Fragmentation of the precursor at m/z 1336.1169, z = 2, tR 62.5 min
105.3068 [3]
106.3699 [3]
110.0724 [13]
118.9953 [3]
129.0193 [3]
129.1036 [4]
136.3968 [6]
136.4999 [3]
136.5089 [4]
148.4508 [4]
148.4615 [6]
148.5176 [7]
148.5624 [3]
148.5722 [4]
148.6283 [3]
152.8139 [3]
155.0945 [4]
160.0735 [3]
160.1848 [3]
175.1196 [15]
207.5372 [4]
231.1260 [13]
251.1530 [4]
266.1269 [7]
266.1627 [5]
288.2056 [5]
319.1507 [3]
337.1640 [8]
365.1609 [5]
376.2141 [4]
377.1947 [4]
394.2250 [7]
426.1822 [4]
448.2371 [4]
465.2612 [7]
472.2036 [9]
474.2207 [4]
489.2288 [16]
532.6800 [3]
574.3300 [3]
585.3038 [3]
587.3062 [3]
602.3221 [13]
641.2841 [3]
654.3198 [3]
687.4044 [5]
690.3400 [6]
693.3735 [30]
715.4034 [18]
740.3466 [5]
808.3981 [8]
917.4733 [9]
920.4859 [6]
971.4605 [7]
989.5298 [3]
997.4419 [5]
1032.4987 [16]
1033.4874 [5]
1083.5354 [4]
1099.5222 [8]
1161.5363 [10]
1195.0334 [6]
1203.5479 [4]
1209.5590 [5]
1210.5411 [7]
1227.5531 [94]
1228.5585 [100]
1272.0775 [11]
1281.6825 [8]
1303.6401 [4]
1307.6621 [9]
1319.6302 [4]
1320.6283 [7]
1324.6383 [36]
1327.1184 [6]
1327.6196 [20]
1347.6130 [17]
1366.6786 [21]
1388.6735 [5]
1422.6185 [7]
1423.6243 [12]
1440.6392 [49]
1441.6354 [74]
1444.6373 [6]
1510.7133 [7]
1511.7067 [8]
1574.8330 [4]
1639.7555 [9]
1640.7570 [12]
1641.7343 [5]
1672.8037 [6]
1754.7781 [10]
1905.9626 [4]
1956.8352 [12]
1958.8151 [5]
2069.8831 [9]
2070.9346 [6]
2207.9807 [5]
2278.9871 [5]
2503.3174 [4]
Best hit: KHQAHLSDDEWPQQYDYQNIR
Estimated confidence: fairly confident, 90%
PTMs: none
Elemental formula: C117H167N35O38
Mass error: -0.7 ppm
Intensity explained: 38%
Bonds covered: 16 of 20
Protein: Cytochrome c oxidase subunit (COX13, Q5ALV9)
Interpreted peaks:
* 1324.6383 = y10
* 693.3735 = y5
* 1327.6196 = precursor-NH3^2+
* 715.4034 = b6
* 1347.6130 = b11
* 1032.4987 = b9
* 175.1196 = y1
* 602.3221 = b5
* 110.0724 = H immonium
* 1640.7570 = y12 isotope
* 1956.8352 = y15
* 1272.0775 = y20^2+
* 1754.7781 = y13
* 1161.5363 = b10
* 1639.7555 = y12
* 917.4733 = b8
* 337.1640 = int HQA
* 808.3981 = y6
* 1099.5222 = y8
* 1511.7067 = y11 isotope
* 971.4605 = y7
* 1510.7133 = y11
* 465.2612 = b4
* 266.1269 = int HQ
* 1210.5411 = y9-NH3
* 394.2250 = b3
* 1327.1184 = precursor-H2O^2+
* 1195.0334 = y19-NH3^2+
* 266.1627 = b2
* 1209.5590 = y9-H2O
* 288.2056 = y2
* 687.4044 = a6
* 376.2141 = b3-H2O
* 474.2207 = int HQAH
* 448.2371 = b4-NH3
* 251.1530 = int HL
* 377.1947 = b3-NH3
* 1203.5479 = y19^2+
* 654.3198 = y10-NH3^2+

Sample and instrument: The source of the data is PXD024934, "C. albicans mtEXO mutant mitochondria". Taxonomy: Candida albicans. Sample details: material: isolated mitochondria; extract: FASP trypsin digest. The protease used was trypsin. MS instrument: LTQ Orbitrap Elite | fragmentation: HCD.